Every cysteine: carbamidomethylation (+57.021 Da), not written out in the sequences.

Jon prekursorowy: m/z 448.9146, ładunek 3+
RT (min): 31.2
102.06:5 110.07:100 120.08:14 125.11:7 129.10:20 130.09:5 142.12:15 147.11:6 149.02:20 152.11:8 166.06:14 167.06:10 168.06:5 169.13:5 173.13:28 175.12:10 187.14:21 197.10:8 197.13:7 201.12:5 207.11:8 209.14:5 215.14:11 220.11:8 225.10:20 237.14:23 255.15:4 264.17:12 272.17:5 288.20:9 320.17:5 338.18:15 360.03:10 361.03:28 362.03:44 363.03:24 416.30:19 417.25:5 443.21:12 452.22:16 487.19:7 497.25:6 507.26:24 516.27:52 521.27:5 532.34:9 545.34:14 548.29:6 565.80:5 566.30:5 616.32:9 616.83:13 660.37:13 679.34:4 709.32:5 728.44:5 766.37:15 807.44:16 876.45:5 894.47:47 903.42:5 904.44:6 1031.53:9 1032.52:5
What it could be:
1. LTVHSFDELRK	almost certain, 99%
PTMs: none; Chemical formula: C60H97N17O18; Precursor mass error: +1.6 ppm; Bond coverage: 9 of 10; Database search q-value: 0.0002; Order taken from the database: L9-R10
Annotated peaks:
- imm E, 102.06
- imm H, 110.07
- imm F, 120.08
- y1-H2O, 129.10
- y1-NH3, 130.09
- y1, 147.11
- int(TV-CO), 173.13
- a2, 187.14
- int(HS-CO), 197.10
- b2-H2O, 197.13
- int(TV), 201.12
- int(VH-CO), 209.14
- b2, 215.14
- int(HS), 225.10
- int(VH), 237.14
- y4-H2O(2+), 264.17
- int(TVH-H2O), 320.17
- int(TVH), 338.18
- y3, 416.30
- int(HSFD), 487.19
- y8-H2O(2+), 507.26
- y8(2+), 516.27
- y4, 545.34
- y9(2+), 565.80
- y9(2+) M+1, 566.30
- y10(2+), 616.32
- y10(2+) M+1, 616.83
- y5, 660.37
- y6, 807.44
- y7-H2O, 876.45
- y7, 894.47
- y8, 1031.53

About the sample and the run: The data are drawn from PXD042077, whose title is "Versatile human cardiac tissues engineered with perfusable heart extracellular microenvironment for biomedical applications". The sample derives from Sus scrofa domesticus. Sample conditions: material: decellularized heart extracellular matrix hydrogel. Proteins were proteolysed with trypsin. The peptide ions were fragmented by HCD; the mass spectrometer was Q Exactive HF.